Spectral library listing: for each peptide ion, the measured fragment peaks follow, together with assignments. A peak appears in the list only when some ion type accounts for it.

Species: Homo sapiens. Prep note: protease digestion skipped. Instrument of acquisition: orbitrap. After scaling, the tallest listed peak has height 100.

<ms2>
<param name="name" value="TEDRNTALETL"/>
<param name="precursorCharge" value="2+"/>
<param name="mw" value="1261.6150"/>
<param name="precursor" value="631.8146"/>
<x>132.102 203.103 213.087 215.139 231.098 233.150 350.156 359.161 475.277 502.226 598.259 689.321 717.315 760.359 771.330 788.354 873.443 901.436 1002.483 1030.476</x>
<intensity>37 10 18 18 16 41 8 13 25 7 8 12 19 26 12 100 57 74 64 90</intensity>
<ion>"y1" "a2" "b2-H2O" "y2-H2O" "b2" "y2" "b6-H2O^2+" "b6^2+" "y4" "b4" "b5-H2O" "a6" "b6" "a7" "b7-NH3" "b7" "a8" "b8" "a9" "b9"</ion>
</ms2>
Chance of being right: 0.99

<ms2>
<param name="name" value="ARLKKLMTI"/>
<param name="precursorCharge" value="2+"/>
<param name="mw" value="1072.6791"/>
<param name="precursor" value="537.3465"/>
<x>132.102 211.119 215.139 228.146 233.149 299.214 412.270 469.324 528.342 579.409 597.418 682.508 692.490 710.500 813.549 841.541 924.580 942.590 1073.684</x>
<intensity>28 31 60 18 44 15 15 29 12 10 73 45 76 85 72 100 18 65 85</intensity>
<ion>"y1" "b2-NH3" "y2-H2O" "b2" "y2" "b5^2+" "b7-H2O^2+" "b4" "prec-H2O^2+" "b5-H2O" "b5" "a6" "b6-H2O" "b6" "a7" "b7" "b8-H2O" "b8" "prec"</ion>
</ms2>
Chance of being right: 0.99